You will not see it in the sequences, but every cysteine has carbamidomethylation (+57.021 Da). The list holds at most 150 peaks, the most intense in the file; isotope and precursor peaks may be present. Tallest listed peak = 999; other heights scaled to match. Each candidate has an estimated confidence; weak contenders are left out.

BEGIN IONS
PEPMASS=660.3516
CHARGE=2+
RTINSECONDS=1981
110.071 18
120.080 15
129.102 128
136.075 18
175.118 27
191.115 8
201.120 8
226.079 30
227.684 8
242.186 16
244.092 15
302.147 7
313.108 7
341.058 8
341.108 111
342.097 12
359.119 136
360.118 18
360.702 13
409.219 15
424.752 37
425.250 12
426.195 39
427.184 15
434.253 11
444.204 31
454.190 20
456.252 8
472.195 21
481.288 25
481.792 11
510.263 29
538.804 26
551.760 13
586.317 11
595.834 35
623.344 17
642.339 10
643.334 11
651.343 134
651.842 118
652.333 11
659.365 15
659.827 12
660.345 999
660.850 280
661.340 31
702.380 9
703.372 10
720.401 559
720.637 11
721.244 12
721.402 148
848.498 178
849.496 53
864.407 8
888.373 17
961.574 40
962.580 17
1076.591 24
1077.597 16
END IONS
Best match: ENDIKPLTSFR (very strong, 99%)
Calculated mass: 1318.6881 Da
Error: +0.4 ppm
Intensity explained: 88%
Bond coverage: 9 of 10
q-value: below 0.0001
Protein: Delta(14)-sterol reductase LBR (LBR, Q14739)
Residues: 51-61
Ions assigned: Imm-F 120.080 | y(1)+ 175.118 | b(2)-H2O+ 226.079 | int. IK 242.186 | b(2)+ 244.092 | b(3)-H2O+ 341.108 | b(3)-NH3+ 342.097 | b(3)+ 359.119 | y(6)++ 360.702 | y(3)+ 409.219 | y(7)++ 424.752 | y(7)++ iso1 425.250 | a(4)+ 444.204 | b(4)-H2O+ 454.190 | b(8)++ 456.252 | b(4)+ 472.195 | y(8)++ 481.288 | y(8)++ iso1 481.792 | y(4)+ 510.263 | y(9)++ 538.804 | y(10)++ 595.834 | y(5)+ 623.344 | precursor-H2O++ 651.343 | precursor-H2O++ iso1 651.842 | precursor++ 660.345 | precursor++ iso1 660.850 | y(6)-H2O+ 702.380 | y(6)-NH3+ 703.372 | y(6)+ 720.401 | y(6)+ iso1 721.402 | y(7)+ 848.498 | y(7)+ iso1 849.496 | y(8)+ 961.574 | y(8)+ iso1 962.580 | y(9)+ 1076.591 | y(9)+ iso1 1077.597

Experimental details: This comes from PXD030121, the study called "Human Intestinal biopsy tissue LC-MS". Sample source (organism): Homo sapiens. The sample: material: colon biopsy tissue; clinical group: severe ulcerative colitis; treatment: none (no infliximab history). Enzymatic digestion was performed using trypsin. Instrument: Orbitrap Exploris 480; fragmentation: HCD.